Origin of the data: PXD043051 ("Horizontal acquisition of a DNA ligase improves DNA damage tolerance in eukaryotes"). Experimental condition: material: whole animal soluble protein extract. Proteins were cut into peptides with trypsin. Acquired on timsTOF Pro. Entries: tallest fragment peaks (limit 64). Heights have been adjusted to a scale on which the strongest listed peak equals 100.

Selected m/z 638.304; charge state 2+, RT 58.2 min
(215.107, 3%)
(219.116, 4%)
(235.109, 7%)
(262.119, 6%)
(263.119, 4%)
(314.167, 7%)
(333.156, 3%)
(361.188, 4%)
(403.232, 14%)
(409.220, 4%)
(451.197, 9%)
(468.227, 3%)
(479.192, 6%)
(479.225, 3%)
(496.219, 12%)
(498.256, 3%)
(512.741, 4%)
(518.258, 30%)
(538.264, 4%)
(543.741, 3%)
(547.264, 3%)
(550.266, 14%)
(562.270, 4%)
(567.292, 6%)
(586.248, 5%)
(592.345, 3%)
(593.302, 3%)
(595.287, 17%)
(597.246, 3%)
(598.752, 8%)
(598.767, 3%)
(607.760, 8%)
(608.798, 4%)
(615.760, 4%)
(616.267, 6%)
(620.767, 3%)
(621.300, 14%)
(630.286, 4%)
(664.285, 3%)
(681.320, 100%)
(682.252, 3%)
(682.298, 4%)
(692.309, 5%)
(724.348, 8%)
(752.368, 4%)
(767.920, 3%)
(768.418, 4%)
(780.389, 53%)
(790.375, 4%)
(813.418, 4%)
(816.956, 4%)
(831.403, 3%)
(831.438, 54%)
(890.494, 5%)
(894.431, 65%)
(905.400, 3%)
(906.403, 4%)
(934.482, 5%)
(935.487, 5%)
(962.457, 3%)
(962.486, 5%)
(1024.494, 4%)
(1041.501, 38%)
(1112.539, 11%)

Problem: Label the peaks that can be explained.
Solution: 403.23 -> y3 +IDR, 518.26 -> y4 +D, 681.32 -> y5 +Y, 780.39 -> y6 +V, 894.43 -> y7 +N, 1041.50 -> y8 +F, 1112.54 -> y9 +A, 235.11 -> b2 +YA, 496.22 -> b4 +FN, 595.29 -> b5 +V, 512.74 -> y8-NH3^2+, 479.19 -> b4-NH3, 468.23 -> a4, 567.29 -> a5, 262.12 -> int(FN), 333.16 -> int(AFN), 361.19 -> int(FNV)

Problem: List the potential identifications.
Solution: YAFNVYDIDR [99%]

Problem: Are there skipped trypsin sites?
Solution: Zero missed sites.

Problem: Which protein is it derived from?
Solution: EF-hand domain-containing protein (EDS130_LOCUS2574, A0A813PMZ2, Adineta ricciae), residues 105 to 114; it is shared, with other genes numbering 4.

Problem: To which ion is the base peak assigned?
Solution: The ion y5 gives the peak at m/z 681.320; it corresponds to the last 5 residues (YDIDR), charge 1+.